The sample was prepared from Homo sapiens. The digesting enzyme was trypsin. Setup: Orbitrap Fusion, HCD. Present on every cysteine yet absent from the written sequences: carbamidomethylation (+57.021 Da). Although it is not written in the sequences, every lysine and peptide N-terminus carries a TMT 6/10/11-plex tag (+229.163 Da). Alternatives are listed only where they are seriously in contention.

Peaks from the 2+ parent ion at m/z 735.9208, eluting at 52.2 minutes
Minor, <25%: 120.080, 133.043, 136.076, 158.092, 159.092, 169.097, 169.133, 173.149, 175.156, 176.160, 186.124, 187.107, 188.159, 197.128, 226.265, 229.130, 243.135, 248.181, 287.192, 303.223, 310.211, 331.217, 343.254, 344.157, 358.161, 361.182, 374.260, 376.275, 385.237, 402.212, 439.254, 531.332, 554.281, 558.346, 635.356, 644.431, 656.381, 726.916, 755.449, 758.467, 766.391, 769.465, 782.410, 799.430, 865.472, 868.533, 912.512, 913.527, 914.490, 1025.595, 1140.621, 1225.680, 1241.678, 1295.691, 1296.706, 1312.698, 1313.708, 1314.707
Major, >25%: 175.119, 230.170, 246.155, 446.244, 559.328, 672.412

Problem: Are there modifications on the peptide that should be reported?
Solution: Yes. What should be reported: deamidation on N2.

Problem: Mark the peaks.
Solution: {"y1-NH3": 158.092, "internal-PV-CO": 169.133, "y1": 175.119, "internal-PV": 197.128, "y2-NH3": 229.130, "cleaved tag": 230.170, "internal-IE": 243.135, "y2": 246.155, "a1": 303.223, "internal-IPV": 310.211, "b1": 331.217, "y3-NH3": 344.157, "internal-IED": 358.161, "y3": 361.182, "internal-N[Deamidated]IIP": 439.254, "b2": 446.244, "a3": 531.332, "internal-PVIED": 554.281, "b3": 559.328, "b4": 672.412, "p-H2O²⁺": 726.916, "b5": 769.465, "y7-NH3": 782.410, "y7": 799.430, "b6": 868.533, "y8": 912.512, "y9": 1025.595, "y10": 1140.621, "b9": 1225.680}

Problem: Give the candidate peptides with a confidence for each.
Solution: TN[Deamidated]IIPVIEDAR
Posterior probability: 85%
Alternatives: TN[Deamidated]IIPVLEDAR 15%
Leucine and isoleucine cannot be told apart here.

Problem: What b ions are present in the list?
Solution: b1, b2, b3, b4, b5, b6 and b9.

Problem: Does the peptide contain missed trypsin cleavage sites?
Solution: Zero missed sites.

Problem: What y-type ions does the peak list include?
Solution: y1, y2, y3, y7, y8, y9 and y10.

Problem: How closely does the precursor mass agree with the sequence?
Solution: Referenced to the computed m/z of 735.9219, the error is -1.5 ppm.